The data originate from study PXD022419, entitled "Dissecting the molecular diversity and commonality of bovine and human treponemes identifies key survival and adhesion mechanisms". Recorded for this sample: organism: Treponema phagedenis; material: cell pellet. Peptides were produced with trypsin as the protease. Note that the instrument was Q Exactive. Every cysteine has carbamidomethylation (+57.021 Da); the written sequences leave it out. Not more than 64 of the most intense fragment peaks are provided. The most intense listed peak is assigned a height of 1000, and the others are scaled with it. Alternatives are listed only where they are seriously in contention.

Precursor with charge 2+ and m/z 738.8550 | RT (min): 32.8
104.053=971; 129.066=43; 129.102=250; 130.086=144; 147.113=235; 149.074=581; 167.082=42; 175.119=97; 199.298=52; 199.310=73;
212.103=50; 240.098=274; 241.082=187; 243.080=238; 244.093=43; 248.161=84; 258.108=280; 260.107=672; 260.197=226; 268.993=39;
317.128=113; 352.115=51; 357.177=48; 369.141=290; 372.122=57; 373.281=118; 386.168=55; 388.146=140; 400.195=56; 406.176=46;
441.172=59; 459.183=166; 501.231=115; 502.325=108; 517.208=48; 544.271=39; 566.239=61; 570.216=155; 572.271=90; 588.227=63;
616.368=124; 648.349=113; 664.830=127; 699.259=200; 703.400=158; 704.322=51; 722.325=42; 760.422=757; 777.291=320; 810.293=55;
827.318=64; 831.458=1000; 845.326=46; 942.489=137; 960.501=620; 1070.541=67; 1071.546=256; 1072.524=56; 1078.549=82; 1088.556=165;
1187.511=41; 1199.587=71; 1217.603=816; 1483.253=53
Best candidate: MQEQEAGSNEILK
ID confidence: 0.99
Elemental formula: C60H101N17O24S; Error: +1.9 ppm; Residues the ladder does not order: M1-Q2
Assignments:
104.053=971 [immonium M]; 129.066=43 [AG internal]; 129.102=250 [y1-H2O]; 130.086=144 [y1-NH3]; 147.113=235 [y1]; 149.074=581 [unknown]; 167.082=42 [unknown]; 175.119=97 [unknown]; 199.298=52 [unknown]; 199.310=73 [unknown];
212.103=50 [unknown]; 240.098=274 [QE-H2O internal]; 241.082=187 [unknown]; 243.080=238 [b2-NH3]; 244.093=43 [NE internal]; 248.161=84 [unknown]; 258.108=280 [QE internal]; 260.107=672 [b2]; 260.197=226 [y2]; 268.993=39 [unknown];
317.128=113 [unknown]; 352.115=51 [unknown]; 357.177=48 [NEI internal]; 369.141=290 [unknown]; 372.122=57 [b3-NH3]; 373.281=118 [y3]; 386.168=55 [QEQ internal]; 388.146=140 [GSNE internal]; 400.195=56 [unknown]; 406.176=46 [unknown];
441.172=59 [unknown]; 459.183=166 [unknown]; 501.231=115 [unknown]; 502.325=108 [y4]; 517.208=48 [b4]; 544.271=39 [unknown]; 566.239=61 [unknown]; 570.216=155 [unknown]; 572.271=90 [unknown]; 588.227=63 [unknown];
616.368=124 [y5]; 648.349=113 [unknown]; 664.830=127 [unknown]; 699.259=200 [unknown]; 703.400=158 [y6]; 704.322=51 [unknown]; 722.325=42 [unknown]; 760.422=757 [y7]; 777.291=320 [unknown]; 810.293=55 [unknown];
827.318=64 [unknown]; 831.458=1000 [y8]; 845.326=46 [unknown]; 942.489=137 [y9-H2O]; 960.501=620 [y9]; 1070.541=67 [y10-H2O]; 1071.546=256 [unknown]; 1072.524=56 [unknown]; 1078.549=82 [unknown]; 1088.556=165 [y10];
1187.511=41 [unknown]; 1199.587=71 [y11-H2O]; 1217.603=816 [y11]; 1483.253=53 [unknown]